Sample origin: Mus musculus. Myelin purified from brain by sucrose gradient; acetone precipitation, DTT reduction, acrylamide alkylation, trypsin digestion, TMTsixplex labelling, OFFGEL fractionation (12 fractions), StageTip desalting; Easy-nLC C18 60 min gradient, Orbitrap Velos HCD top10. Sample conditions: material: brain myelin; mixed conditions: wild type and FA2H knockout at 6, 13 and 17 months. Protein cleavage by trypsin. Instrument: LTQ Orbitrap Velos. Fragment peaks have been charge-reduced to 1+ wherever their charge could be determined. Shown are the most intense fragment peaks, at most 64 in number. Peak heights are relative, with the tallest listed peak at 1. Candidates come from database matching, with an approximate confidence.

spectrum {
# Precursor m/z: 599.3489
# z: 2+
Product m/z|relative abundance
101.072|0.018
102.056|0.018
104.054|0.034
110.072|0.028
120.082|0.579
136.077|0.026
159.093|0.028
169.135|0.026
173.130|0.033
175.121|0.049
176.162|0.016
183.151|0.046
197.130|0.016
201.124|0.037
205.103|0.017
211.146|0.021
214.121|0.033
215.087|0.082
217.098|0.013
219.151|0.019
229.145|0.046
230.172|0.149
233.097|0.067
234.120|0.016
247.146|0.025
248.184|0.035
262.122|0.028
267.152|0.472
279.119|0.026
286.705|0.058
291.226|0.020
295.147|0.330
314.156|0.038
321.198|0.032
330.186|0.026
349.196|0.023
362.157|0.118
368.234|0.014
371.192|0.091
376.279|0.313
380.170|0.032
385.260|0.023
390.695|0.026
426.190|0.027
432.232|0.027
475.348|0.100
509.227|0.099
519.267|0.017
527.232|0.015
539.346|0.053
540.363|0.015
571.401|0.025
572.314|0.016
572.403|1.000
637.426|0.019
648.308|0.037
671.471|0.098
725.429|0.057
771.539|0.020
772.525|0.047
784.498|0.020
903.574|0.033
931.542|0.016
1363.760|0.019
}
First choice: FFMTVPVK[TMT6plex] [99%]
Elemental formula: C56[13C]4H93N10[15N]O12S | Calculated monoisotopic mass: 1196.6830 Da | Precursor error: +0.2 ppm | Cleavages seen: 6 of 7 | Protein match: Inactive dipeptidyl peptidase 10 (Dpp10, Q6NXK7) | Residues: 385-392 | Taxon: Mus musculus | Precursor neutral mass: 1196.683 Da | Residues the ladder does not order: none
Peak assignments:
| m/z | ion |
|---|---|
| 104.054 | imm(M) |
| 120.082 | imm(F) |
| 169.135 | int. VP-28 |
| 173.130 | int. TV-28 |
| 197.130 | int. VP |
| 201.124 | int. TV |
| 205.103 | int. MT-28 |
| 215.087 | int. MT-18 |
| 230.172 | intact tag |
| 233.097 | int. MT |
| 267.152 | a2 |
| 279.119 | int. FM |
| 295.147 | b2 |
| 362.157 | int. FMT-18 |
| 376.279 | y1 |
| 380.170 | int. FMT |
| 426.190 | b3 |
| 475.348 | y2 |
| 509.227 | b4-18 |
| 527.232 | b4 |
| 572.403 | y3 |
| 671.471 | y4 |
| 772.525 | y5 |